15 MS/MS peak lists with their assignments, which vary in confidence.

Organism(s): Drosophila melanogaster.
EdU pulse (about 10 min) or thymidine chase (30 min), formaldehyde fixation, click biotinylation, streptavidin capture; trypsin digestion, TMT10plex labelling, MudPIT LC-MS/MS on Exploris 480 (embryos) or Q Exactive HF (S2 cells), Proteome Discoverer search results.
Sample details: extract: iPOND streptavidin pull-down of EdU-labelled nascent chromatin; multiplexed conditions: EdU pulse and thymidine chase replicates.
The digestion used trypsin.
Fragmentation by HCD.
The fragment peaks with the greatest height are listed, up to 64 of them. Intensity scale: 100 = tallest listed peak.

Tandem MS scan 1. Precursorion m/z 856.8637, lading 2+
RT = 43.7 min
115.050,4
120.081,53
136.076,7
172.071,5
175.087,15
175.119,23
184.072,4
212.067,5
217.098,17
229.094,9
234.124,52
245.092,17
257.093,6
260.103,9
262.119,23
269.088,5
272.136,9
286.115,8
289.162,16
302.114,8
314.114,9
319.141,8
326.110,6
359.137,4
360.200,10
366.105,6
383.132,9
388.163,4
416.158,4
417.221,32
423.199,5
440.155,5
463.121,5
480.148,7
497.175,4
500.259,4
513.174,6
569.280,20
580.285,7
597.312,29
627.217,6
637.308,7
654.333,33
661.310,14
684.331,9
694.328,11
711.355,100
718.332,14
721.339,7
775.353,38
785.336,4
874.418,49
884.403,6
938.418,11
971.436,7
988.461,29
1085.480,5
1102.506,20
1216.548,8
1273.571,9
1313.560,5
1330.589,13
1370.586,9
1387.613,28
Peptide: NFGGGNNNYGGPM[Oxidation]GANR (highly likely); else NFGGGNNNYGGP[Oxidation]MGANR (less likely)
The fragments leave the site open.
Chemical formula: C69H101N25O25S
Intensity explained: 75%
Observed mass: 1711.713 Da
Residues whose order the peaks leave open: N1-F2, G4-N8, P12-M13
Identified fragments for the first candidate: y1+ +R 175.119, y2+ +N 289.162, y3+ +A 360.200, y4+ +G 417.221, y6+ +PM[Oxidation] 661.310, y7+ +G 718.332, y8+ +G 775.353, y9+ +Y 938.418, b2+ +NF 262.119, b3+ +G 319.141, y2-NH3+ 272.136, y5-CH4SO+ 500.259, y6-CH4SO+ 597.312, y7-CH4SO+ 654.333, y8-CH4SO+ 711.355, y9-CH4SO+ 874.418, y10-CH4SO+ 988.461, y11-CH4SO+ 1102.506, y12-CH4SO+ 1216.548, y13-CH4SO+ 1273.571, y14-CH4SO+ 1330.589, y15-CH4SO+ 1387.613, b2-NH3+ 245.092, b3-NH3+ 302.114, b4-NH3+ 359.137, b5-NH3+ 416.158, a2+ 234.124, GGG internal 172.071, GGN internal 229.094, GNN internal 286.115, imm(F) 120.081, imm(Y) 136.076

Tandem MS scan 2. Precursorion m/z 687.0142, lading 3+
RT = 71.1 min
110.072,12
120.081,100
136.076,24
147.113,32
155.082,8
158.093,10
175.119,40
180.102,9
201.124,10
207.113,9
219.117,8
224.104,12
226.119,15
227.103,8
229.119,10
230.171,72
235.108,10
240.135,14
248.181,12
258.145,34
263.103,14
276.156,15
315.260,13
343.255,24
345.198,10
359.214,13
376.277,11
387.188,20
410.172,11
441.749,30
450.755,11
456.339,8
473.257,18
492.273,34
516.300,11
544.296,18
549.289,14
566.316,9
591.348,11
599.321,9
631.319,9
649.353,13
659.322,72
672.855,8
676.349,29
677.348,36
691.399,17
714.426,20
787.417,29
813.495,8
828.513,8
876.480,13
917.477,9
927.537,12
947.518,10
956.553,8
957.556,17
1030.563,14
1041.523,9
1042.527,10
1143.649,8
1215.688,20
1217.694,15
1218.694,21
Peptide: [TMT6plex]-DFGQPGSVSFTDITTTR picked at isotope +1 (more likely than not)
Observed mass: 2058.021 Da (M+1 peak)
Identified fragments: y1+ +R 175.119, y5+ 591.348, y9+ 1041.523, b1+ +[TMT6plex]-D 345.198, b3+ +FG 549.289, b4+ +Q 677.348, y1-NH3+ 158.093, a4+ 649.353, imm(F) 120.081, whole tag 230.171, y9+ isotope 1042.527

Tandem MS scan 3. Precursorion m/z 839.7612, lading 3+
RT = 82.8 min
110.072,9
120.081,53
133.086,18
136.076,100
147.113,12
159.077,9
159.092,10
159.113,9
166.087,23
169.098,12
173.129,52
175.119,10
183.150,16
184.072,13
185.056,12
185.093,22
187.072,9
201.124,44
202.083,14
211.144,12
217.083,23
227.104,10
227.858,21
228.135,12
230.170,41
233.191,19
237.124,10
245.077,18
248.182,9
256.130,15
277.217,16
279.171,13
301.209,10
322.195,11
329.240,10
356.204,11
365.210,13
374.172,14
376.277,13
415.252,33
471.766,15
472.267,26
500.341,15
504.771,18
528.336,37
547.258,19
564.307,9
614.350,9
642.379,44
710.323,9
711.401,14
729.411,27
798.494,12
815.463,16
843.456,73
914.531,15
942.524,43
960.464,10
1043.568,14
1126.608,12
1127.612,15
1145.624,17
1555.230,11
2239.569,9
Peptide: [TMT6plex]-ANINSNVTTYNASIDGTSVSLF (highly likely)
Chemical formula: C106[13C]4H174N27[15N]O39
Intensity explained: 59%
Observed mass: 2516.262 Da
Residues whose order the peaks leave open: T9-S20
Identified fragments: y1+ +F 166.087, y2+ +L 279.171, b1+ +[TMT6plex]-A 301.209, b2+ +N 415.252, b3+ +I 528.336, b4+ +N 642.379, b5+ +S 729.411, b6+ +N 843.456, b7+ +V 942.524, b8+ +T 1043.568, b5-H2O+ 711.401, b9-H2O+ 1126.608, a3+ 500.341, a6+ 815.463, a7+ 914.531, AS internal 159.077, VT-CO internal 173.129, NS-H2O internal 184.072, VT internal 201.124, NS internal 202.083, NI internal 228.135, imm(F) 120.081, imm(Y) 136.076, whole tag 230.170, b9-H2O+ isotope 1127.612

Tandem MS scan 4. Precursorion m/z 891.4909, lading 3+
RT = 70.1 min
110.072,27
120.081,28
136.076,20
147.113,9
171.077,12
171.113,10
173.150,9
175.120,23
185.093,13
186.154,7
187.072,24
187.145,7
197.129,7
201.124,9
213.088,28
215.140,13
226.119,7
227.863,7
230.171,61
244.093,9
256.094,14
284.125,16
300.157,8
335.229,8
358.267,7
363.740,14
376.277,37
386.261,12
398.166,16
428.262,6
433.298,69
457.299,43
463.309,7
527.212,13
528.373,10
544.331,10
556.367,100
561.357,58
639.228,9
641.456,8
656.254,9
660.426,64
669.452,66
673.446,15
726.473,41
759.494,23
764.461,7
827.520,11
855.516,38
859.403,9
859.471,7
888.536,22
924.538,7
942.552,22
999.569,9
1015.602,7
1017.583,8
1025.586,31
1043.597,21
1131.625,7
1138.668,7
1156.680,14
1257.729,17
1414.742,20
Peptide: [TMT6plex]-GVAVLGESTLTPDANEEVVQGK[TMT6plex] picked at isotope +1 (almost certain)
Chemical formula: C110[13C]8H197N27[15N]2O40
Intensity explained: 80%
Observed mass: 2671.451 Da (M+1 peak)
Residues whose order the peaks leave open: G1-V2, P12-A14
Identified fragments: y1+ +K[TMT6plex] 376.277, y2+ +G 433.298, y3+ +Q 561.357, y4+ +V 660.426, y5+ +V 759.494, y6+ +E 888.536, y7+ +E 1017.583, y8+ +N 1131.625, y11+ +PDA 1414.742, b2+ +[TMT6plex]-GV 386.261, b3+ +A 457.299, b4+ +V 556.367, b5+ +L 669.452, b6+ +G 726.473, b7+ +E 855.516, b8+ +S 942.552, b9+ +T 1043.597, b10+ +L 1156.680, b11+ +T 1257.729, y3-NH3+ 544.331, y7-H2O+ 999.569, b8-H2O+ 924.538, b9-H2O+ 1025.586, b10-H2O+ 1138.668, a2+ 358.267, a4+ 528.373, a5+ 641.456, a7+ 827.520, a9+ 1015.602, VA internal 171.113, PD-CO internal 185.093, GE internal 187.072, TL-CO internal 187.145, TL-H2O internal 197.129, PD internal 213.088, TL internal 215.140, NE internal 244.093, PDA internal 284.125, LGE internal 300.157, PDAN internal 398.166, PDANE internal 527.212, PDANEE internal 656.254, whole tag 230.171

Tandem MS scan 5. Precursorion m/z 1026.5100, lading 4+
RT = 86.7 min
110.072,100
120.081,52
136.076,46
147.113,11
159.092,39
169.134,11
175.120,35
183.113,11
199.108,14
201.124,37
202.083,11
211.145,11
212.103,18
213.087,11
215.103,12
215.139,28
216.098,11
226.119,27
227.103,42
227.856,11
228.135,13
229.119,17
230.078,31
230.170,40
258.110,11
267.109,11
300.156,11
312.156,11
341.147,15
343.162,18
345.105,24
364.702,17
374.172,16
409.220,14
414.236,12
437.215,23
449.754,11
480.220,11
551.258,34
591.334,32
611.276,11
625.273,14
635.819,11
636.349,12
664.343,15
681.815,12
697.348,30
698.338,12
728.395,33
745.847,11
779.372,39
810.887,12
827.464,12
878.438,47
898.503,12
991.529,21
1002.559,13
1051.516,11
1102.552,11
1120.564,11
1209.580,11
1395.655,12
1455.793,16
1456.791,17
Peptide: [TMT6plex]-QSHDPAWQSEPQPEFVVPETQ[Deamidated]PQDLGELVQTLSR (about even); else [TMT6plex]-QSHDPAWQSEPQPEFVVPETQPQDLGELVQTLSR picked at isotope +1 (less likely)
Deamidation and a 13C precursor both add about 1 Da.
Observed mass: 4102.011 Da
Identified fragments for the first candidate: y1+ +R 175.120, y9+ 1002.559, y13+ 1455.793, y13++ 728.395, b4+ 697.348, b7+ +PAW 1051.516, b10+ +QSE 1395.655, b12++ +PQ 810.887, b19++ 1209.580, LGE internal 300.156, PQD internal 341.147, PEF internal 374.172, imm(H) 110.072, imm(F) 120.081, imm(W) 159.092, whole tag 230.170, y13+ isotope 1456.791

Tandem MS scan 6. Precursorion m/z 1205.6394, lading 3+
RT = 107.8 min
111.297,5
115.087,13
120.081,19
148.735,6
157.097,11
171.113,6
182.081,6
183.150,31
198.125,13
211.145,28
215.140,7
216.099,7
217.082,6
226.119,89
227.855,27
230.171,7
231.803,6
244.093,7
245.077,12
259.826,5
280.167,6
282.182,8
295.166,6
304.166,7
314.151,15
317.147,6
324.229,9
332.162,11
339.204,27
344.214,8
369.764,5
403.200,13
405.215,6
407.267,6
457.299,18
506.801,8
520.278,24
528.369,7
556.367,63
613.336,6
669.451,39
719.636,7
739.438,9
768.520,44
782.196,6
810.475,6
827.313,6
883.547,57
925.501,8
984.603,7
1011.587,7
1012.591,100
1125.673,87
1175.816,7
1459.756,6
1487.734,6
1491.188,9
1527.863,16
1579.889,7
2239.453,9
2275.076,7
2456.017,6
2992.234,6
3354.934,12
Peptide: [TMT6plex]-NLVLVDELPSFAPIITSQVADLANEDTPQLY (highly likely)
Chemical formula: C161[13C]4H261N36[15N]O53
Intensity explained: 77%
Observed mass: 3613.896 Da
Residues whose order the peaks leave open: P9-A12, P13-T27, P28-Q29
Identified fragments: y1+ +Y 182.081, y2+ +L 295.166, y4+ +PQ 520.278, b1+ +[TMT6plex]-N 344.214, b2+ +L 457.299, b3+ +V 556.367, b4+ +L 669.451, b5+ +V 768.520, b6+ +D 883.547, b7+ +E 1012.591, b8+ +L 1125.673, b12+ 1527.863, y3-H2O+ 405.215, a3+ 528.369, VA internal 171.113, LP-CO internal 183.150, PQ-CO internal 198.125, LP internal 211.145, IT internal 215.140, SQ internal 216.099, DT internal 217.082, PQ internal 226.119, NE internal 244.093, DE internal 245.077, API internal 282.182, PSF-H2O internal 314.151, TSQ internal 317.147, PII internal 324.229, PSF internal 332.162, PQL internal 339.204, PSFA internal 403.200, PSFAPI internal 613.336, imm(F) 120.081, whole tag 230.171

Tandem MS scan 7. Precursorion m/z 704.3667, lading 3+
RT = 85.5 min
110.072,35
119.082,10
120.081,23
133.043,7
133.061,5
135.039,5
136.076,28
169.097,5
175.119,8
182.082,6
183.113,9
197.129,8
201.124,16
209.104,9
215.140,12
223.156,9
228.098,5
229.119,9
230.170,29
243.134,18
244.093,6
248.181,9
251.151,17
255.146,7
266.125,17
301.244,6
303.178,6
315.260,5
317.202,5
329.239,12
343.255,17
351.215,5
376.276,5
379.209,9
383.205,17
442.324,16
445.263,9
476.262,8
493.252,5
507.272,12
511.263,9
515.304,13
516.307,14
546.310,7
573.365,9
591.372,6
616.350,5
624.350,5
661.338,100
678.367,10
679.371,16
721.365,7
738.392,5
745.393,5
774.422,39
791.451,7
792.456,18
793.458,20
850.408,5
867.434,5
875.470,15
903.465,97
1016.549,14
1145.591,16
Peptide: [TMT6plex]-SQTDLELEVENLGAHLN (almost certain)
Chemical formula: C87[13C]4H148N23[15N]O33
Intensity explained: 59%
Observed mass: 2110.078 Da
Residues whose order the peaks leave open: G13-A14, H15-L16
Identified fragments: y1+ +N 133.061, y3+ +HL 383.205, y5+ +GA 511.263, y6+ +L 624.350, y7+ +N 738.392, y8+ +E 867.434, b1+ +[TMT6plex]-S 317.202, b2+ +Q 445.263, b3+ +T 546.310, b4+ +D 661.338, b5+ +L 774.422, b6+ +E 903.465, b7+ +L 1016.549, b8+ +E 1145.591, y2-NH3+ 229.119, y7-NH3+ 721.365, y8-NH3+ 850.408, a6+ 875.470, AH internal 209.104, LE-CO internal 215.140, HL-CO internal 223.156, LE internal 243.134, EN internal 244.093, HL internal 251.151, GAH internal 266.125, LGAH internal 379.209, imm(H) 110.072, whole tag 230.170

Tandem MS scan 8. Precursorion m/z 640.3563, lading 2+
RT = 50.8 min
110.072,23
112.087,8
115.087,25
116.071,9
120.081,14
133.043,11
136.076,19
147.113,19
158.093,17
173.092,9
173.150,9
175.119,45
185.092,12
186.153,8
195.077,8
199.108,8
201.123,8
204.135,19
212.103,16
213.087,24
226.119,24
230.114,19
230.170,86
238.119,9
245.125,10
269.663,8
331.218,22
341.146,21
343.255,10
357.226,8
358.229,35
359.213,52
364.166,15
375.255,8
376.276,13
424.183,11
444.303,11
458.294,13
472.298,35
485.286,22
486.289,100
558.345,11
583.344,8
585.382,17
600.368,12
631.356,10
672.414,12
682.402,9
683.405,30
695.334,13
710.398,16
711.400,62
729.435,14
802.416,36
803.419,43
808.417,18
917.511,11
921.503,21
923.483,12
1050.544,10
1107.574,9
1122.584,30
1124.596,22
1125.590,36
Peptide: [TMT6plex]-EILSGTSTSR (almost certain)
Chemical formula: C50[13C]4H95N14[15N]O20
Intensity explained: 31%
Observed mass: 1278.698 Da
Residues whose order the peaks leave open: T6-S7, T8-S9
Identified fragments: y1+ +R 175.119, y7+ 695.334, y8+ +L 808.417, y9+ +I 921.503, b1+ +[TMT6plex]-E 359.213, b2+ +I 472.298, b3+ +L 585.382, b4+ +S 672.414, b5+ +G 729.435, b7+ +TS 917.511, y1-NH3+ 158.093, y2-NH3+ 245.125, a1+ 331.218, a2+ 444.303, parent-H2O++ 631.356, imm(R-NH3) 112.087, whole tag 230.170

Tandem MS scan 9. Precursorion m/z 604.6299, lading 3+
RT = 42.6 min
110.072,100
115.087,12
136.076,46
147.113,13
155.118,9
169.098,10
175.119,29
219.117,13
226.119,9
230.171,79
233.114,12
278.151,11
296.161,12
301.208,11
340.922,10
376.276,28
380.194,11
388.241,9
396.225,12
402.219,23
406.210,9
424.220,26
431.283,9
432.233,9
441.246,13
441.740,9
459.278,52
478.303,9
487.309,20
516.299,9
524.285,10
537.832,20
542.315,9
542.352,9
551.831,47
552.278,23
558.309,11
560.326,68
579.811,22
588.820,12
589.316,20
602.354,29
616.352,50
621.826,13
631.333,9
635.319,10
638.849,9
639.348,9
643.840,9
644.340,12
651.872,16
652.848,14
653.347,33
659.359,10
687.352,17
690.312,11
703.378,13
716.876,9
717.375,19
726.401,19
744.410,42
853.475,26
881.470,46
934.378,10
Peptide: [TMT6plex]-ASATPSHPPTQQM[Oxidation]VD (almost certain)
Chemical formula: C73[13C]4H123N20[15N]O27S
Intensity explained: 49%
Observed mass: 1810.868 Da
Residues whose order the peaks leave open: P5-S6, P8-T10, V14-D15
Identified fragments: y2+ +VD 233.114, b1+ +[TMT6plex]-A 301.208, b2+ +S 388.241, b3+ +A 459.278, b4+ +T 560.326, b6+ +PS 744.410, b7+ +H 881.470, b10++ +PPT 588.820, b11++ +Q 652.848, b12++ +Q 716.876, b4-H2O+ 542.315, b6-H2O+ 726.401, b7-H2O++ 432.233, b10-H2O++ 579.811, b11-H2O++ 643.840, a3+ 431.283, a7+ 853.475, PPT-H2O internal 278.151, PPT internal 296.161, PPTQ internal 424.220, PPTQQ internal 552.278, imm(H) 110.072, whole tag 230.171, b11-H2O++ isotope 644.340

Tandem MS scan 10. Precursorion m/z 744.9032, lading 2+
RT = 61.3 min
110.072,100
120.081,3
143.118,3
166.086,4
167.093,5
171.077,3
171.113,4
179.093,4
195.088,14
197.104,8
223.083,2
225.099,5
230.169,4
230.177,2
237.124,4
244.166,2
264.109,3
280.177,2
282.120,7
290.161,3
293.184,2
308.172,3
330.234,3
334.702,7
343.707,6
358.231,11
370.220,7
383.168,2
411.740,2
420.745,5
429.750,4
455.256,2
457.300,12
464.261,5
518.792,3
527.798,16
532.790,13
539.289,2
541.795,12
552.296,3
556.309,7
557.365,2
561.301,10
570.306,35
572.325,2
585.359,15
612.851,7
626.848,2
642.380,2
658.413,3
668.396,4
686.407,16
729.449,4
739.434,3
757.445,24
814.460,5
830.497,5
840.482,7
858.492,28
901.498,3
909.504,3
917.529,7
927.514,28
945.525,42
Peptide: [TMT6plex]-QVQTATSHGIAF (almost certain)
Chemical formula: C63[13C]4H106N17[15N]O20
Intensity explained: 80%
Observed mass: 1487.792 Da
Residues whose order the peaks leave open: none
Identified fragments: y1+ +F 166.086, y2+ +A 237.124, b1+ +[TMT6plex]-Q 358.231, b2+ +V 457.300, b3+ +Q 585.359, b4+ +T 686.407, b5+ +A 757.445, b6+ +T 858.492, b7+ +S 945.525, b8++ +H 541.795, b9++ +G 570.306, b10++ +I 626.848, b4-H2O+ 668.396, b5-H2O+ 739.434, b6-H2O+ 840.482, b7-H2O+ 927.514, b8-H2O++ 532.790, b9-H2O++ 561.301, a1+ 330.234, a3+ 557.365, a4+ 658.413, a5+ 729.449, a6+ 830.497, a7+ 917.529, GI-CO internal 143.118, HG-CO internal 167.093, GI internal 171.113, HG internal 195.088, SH-CO internal 197.104, SH internal 225.099, SHG-H2O internal 264.109, SHG internal 282.120, HGI internal 308.172, TSHG internal 383.168, imm(H) 110.072, imm(F) 120.081, whole tag 230.169

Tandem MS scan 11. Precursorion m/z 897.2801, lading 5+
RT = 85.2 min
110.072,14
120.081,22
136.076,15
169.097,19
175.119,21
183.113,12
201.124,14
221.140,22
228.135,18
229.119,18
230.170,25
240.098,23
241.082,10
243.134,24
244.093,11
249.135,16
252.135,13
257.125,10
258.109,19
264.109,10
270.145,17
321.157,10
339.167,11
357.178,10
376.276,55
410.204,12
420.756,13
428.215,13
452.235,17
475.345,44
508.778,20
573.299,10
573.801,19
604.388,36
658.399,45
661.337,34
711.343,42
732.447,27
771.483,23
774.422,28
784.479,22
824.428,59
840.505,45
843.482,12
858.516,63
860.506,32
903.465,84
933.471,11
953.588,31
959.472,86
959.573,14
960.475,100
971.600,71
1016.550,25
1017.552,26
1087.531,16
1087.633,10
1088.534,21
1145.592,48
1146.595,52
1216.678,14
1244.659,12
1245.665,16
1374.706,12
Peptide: [TMT6plex]-ILSDISLPATSAITVQQAQQEQLQEEDVEQVQQEVK[TMT6plex] picked at isotope +1 (highly likely)
Chemical formula: C187[13C]8H324N48[15N]2O69
Intensity explained: 36%
Observed mass: 4481.364 Da (M+1 peak)
Residues whose order the peaks leave open: I1-D4, P8-V28
Identified fragments: y1+ +K[TMT6plex] 376.276, y2+ +V 475.345, y3+ +E 604.388, y4+ +Q 732.447, y5+ +Q 860.506, y6+ +V 959.573, y7+ +Q 1087.633, y8+ +E 1216.678, b4+ 658.399, b5+ +I 771.483, b6+ +S 858.516, b7+ +L 971.600, y5-NH3+ 843.482, b6-H2O+ 840.505, b7-H2O+ 953.588, PAT-H2O internal 252.135, PAT internal 270.145, VEQ-H2O internal 339.167, VEQ internal 357.178, PATSA internal 428.215, whole tag 230.170

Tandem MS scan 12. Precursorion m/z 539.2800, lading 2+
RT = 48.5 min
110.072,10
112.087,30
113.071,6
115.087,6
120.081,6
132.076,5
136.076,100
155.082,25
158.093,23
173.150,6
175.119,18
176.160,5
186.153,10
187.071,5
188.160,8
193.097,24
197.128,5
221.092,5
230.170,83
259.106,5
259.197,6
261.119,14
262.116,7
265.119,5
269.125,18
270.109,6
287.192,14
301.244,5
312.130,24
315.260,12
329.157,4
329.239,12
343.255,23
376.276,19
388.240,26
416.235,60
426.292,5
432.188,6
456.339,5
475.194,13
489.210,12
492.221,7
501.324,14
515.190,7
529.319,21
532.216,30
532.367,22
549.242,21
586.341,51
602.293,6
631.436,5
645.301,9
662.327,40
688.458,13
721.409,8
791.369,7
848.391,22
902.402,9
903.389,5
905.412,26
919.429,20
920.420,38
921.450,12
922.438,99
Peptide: [TMT6plex]-GEIGYN[Ammonia-loss]GR (more likely than not)
Observed mass: 1076.545 Da
Identified fragments: y1+ +R 175.119, y3+ +N[Ammonia-loss]G 329.157, y4+ +Y 492.221, y5+ +G 549.242, y6+ +I 662.327, y7+ +E 791.369, b1+ +[TMT6plex]-G 287.192, b2+ +E 416.235, b3+ +I 529.319, b4+ +G 586.341, y1-NH3+ 158.093, y3-NH3+ 312.130, y4-NH3+ 475.194, y5-NH3+ 532.216, y6-NH3+ 645.301, a1+ 259.197, a2+ 388.240, a3+ 501.324, GY-CO internal 193.097, GY internal 221.092, imm(R-NH3) 112.087, imm(Y) 136.076, whole tag 230.170

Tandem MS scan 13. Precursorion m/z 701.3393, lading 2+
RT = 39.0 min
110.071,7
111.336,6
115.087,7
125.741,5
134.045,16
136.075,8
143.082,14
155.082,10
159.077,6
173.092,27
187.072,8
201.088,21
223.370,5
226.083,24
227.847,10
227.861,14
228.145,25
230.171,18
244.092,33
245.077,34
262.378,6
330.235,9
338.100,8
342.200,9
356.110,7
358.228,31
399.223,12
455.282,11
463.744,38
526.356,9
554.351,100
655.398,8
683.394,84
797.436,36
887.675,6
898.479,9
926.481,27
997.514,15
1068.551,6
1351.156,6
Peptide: [TMT6plex]-GAPVENEAAAED (almost certain)
Chemical formula: C55[13C]4H93N14[15N]O24
Intensity explained: 73%
Observed mass: 1400.664 Da
Residues whose order the peaks leave open: G1-A2, A10-E11
Identified fragments: y1+ +D 134.045, b2+ +[TMT6plex]-GA 358.228, b3+ +P 455.282, b4+ +V 554.351, b5+ +E 683.394, b6+ +N 797.436, b7+ +E 926.481, b8+ +A 997.514, b9+ +A 1068.551, y2-H2O+ 245.077, a2+ 330.235, a4+ 526.356, a5+ 655.398, a7+ 898.479, AA-CO internal 115.087, AA internal 143.082, EA-CO internal 173.092, EA internal 201.088, EN-H2O internal 226.083, EN internal 244.092, whole tag 230.171

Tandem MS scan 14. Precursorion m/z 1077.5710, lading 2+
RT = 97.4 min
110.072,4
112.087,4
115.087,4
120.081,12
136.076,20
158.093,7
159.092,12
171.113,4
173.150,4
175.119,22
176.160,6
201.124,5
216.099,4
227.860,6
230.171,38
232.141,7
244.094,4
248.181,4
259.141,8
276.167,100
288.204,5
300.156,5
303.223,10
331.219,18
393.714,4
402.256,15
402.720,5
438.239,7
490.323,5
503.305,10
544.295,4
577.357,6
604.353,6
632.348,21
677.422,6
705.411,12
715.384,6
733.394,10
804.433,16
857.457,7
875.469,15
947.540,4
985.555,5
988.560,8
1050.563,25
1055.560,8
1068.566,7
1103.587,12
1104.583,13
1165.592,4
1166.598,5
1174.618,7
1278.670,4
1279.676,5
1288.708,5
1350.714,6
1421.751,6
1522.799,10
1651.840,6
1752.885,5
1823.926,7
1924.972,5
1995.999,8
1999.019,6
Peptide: [TMT6plex]-TATETAALDALQSIFDTR picked at isotope +1 (almost certain)
Chemical formula: C90[13C]4H154N23[15N]O33
Intensity explained: 67%
Observed mass: 2153.127 Da (M+1 peak)
Residues whose order the peaks leave open: L11-D16
Identified fragments: y1+ +R 175.119, y2+ +T 276.167, y9+ 1050.563, y10+ +D 1165.592, y11+ +L 1278.670, b1+ +[TMT6plex]-T 331.219, b2+ +A 402.256, b3+ +T 503.305, b4+ +E 632.348, b5+ +T 733.394, b6+ +A 804.433, b7+ +A 875.469, b8+ +L 988.560, b9+ +D 1103.587, b10+ +A 1174.618, y1-NH3+ 158.093, y2-NH3+ 259.141, b5-H2O+ 715.384, b7-H2O+ 857.457, a1+ 303.223, a4+ 604.353, parent-NH3++ 1068.566, SI internal 201.124, QS internal 216.099, ALD internal 300.156, imm(R-NH3) 112.087, imm(F) 120.081, whole tag 230.171, b9+ isotope 1104.583, y10+ isotope 1166.598, y11+ isotope 1279.676

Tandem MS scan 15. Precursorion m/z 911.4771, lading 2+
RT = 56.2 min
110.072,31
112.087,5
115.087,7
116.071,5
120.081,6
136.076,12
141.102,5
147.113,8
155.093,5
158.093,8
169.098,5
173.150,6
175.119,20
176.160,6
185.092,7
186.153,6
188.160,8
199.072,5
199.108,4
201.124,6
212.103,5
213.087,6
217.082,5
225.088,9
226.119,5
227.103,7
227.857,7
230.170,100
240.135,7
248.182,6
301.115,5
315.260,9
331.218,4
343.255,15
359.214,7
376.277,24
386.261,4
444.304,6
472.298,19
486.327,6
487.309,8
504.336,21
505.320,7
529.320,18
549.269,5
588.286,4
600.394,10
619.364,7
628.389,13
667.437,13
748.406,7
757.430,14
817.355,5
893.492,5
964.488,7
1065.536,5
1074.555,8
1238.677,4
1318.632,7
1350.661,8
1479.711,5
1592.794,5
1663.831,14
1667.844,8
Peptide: [TMT6plex]-LEGVETTN[Deamidated]EDQK[TMT6plex] (almost certain)
Chemical formula: C71[13C]8H130N16[15N]2O30
Intensity explained: 50%
Observed mass: 1820.940 Da
Residues whose order the peaks leave open: T7-N8
Identified fragments: y1+ +K[TMT6plex] 376.277, y2+ +Q 504.336, y3+ +D 619.364, y4+ +E 748.406, y6+ +TN[Deamidated] 964.488, y7+ +T 1065.536, y10+ +GVE 1350.661, y11+ +E 1479.711, b1+ +[TMT6plex]-L 343.255, b2+ +E 472.298, b3+ +G 529.320, b4+ +V 628.389, b5+ +E 757.430, b8+ +TTN[Deamidated] 1074.555, b10+ +ED 1318.632, y2-H2O+ 486.327, y2-NH3+ 487.309, a1+ 315.260, a2+ 444.304, a4+ 600.394, whole tag 230.170